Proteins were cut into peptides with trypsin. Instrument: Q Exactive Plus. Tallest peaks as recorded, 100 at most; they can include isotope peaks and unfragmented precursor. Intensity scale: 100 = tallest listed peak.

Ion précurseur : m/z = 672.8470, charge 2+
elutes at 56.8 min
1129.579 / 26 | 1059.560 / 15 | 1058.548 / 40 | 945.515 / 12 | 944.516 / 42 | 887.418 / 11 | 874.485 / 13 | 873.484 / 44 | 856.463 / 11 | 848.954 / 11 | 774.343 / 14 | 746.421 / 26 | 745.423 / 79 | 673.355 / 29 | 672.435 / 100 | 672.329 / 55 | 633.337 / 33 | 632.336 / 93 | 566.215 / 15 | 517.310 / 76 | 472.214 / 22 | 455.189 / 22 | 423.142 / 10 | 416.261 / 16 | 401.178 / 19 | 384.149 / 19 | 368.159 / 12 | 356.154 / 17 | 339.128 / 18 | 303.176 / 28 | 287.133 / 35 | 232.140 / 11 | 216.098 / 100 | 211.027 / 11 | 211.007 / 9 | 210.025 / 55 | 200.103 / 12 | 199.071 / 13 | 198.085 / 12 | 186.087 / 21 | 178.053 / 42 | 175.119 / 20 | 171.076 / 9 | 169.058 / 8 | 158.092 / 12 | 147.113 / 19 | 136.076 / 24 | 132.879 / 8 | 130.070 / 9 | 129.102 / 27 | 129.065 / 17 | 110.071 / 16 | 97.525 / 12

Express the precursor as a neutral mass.
Neutral mass = 2 × (m/z − 1.00728) = 1343.679 Da.

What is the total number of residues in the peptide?
It contains 13 residues.

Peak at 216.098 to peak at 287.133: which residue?
Observed 71.035, residue mass 71.037, matched to alanine (A).

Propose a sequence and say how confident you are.
TNANAQIN[+0.9840]TLAGR (confidence 99%)

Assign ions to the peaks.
[(129.065, "AG internal"), (158.092, "y1-NH3+"), (175.119, "y1+"), (186.087, "NA internal"), (198.085, "b2-H2O+"), (199.071, "b2-NH3+"), (200.103, "AQ internal"), (216.098, "b2+"), (232.140, "y2+"), (287.133, "b3+"), (303.176, "y3+"), (384.149, "b4-NH3+"), (401.178, "b4+"), (416.261, "y4+"), (455.189, "b5-NH3+"), (472.214, "b5+"), (517.310, "y5+"), (632.336, "y6+"), (633.337, "y6+ iso1"), (745.423, "y7+"), (746.421, "y7+ iso1"), (873.484, "y8+"), (874.485, "y8+ iso1"), (944.516, "y9+"), (945.515, "y9+ iso1"), (1058.548, "y10+"), (1059.560, "y10+ iso1")]

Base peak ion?
That peak, m/z 216.098, is b2+: the first 2 residues (TN), charge 1+.

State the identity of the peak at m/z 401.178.
That's b4+ at m/z 401.178, in other words the first 4 residues (TNAN), charge 1+.